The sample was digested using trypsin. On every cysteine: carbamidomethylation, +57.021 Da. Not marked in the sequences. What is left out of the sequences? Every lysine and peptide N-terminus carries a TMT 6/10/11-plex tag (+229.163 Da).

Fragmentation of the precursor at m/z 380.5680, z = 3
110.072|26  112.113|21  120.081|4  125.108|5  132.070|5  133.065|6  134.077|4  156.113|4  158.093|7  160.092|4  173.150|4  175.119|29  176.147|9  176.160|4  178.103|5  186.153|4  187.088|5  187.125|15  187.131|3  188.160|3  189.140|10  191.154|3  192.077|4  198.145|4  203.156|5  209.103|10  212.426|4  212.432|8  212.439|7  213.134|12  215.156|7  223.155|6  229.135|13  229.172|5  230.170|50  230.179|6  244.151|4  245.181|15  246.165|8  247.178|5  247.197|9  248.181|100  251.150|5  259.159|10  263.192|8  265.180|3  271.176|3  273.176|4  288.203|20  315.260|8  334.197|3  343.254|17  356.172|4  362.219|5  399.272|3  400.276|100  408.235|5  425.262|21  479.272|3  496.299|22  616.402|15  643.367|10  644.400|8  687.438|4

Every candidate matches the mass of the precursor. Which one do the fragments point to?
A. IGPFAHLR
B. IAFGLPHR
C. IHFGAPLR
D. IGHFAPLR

A, i.e. IGPFAHLR. b and y ions that find a matching peak: 9 for A, 2 for B, 3 for C and 4 for D.

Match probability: 0.99
Fragment annotation: {"110.072": "Imm-H", "120.081": "Imm-F", "158.093": "y1-NH3+", "175.119": "y1+", "213.134": "y3++", "230.170": "tag ion", "271.176": "y2-NH3+", "288.203": "y2+", "315.260": "a1+", "343.254": "b1+", "356.172": "FAH internal", "400.276": "b2+", "408.235": "y3-NH3+", "425.262": "y3+", "479.272": "y4-NH3+", "496.299": "y4+", "616.402": "a4+", "643.367": "y5+", "644.400": "b4+"}